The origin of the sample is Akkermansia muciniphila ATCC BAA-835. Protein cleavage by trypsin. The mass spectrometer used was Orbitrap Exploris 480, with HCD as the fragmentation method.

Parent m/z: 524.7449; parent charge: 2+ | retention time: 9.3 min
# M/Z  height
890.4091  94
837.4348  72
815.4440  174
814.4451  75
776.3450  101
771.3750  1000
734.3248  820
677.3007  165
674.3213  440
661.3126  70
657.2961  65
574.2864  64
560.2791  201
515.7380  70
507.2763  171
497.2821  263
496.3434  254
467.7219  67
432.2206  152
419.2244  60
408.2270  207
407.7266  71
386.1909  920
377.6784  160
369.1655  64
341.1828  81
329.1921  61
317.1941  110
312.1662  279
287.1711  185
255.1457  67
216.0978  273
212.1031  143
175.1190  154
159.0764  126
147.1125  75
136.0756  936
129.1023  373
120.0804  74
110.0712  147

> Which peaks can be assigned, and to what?
159.08: b2 | 175.12: y1 | 216.10: b3 | 312.17: y3-17 | 329.19: y3 | 515.74: prec-18(2+) | 677.30: y7 | 734.32: y8 | 890.41: y10

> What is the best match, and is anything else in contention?
TGGVGGCSTPGR (prob. 0.95)
Another precursor seems to contribute: GGYPNQDAAR (2+), giving 317.19: y3 | 432.22: y4 | 560.28: y5 | 674.32: y6 | 771.38: y7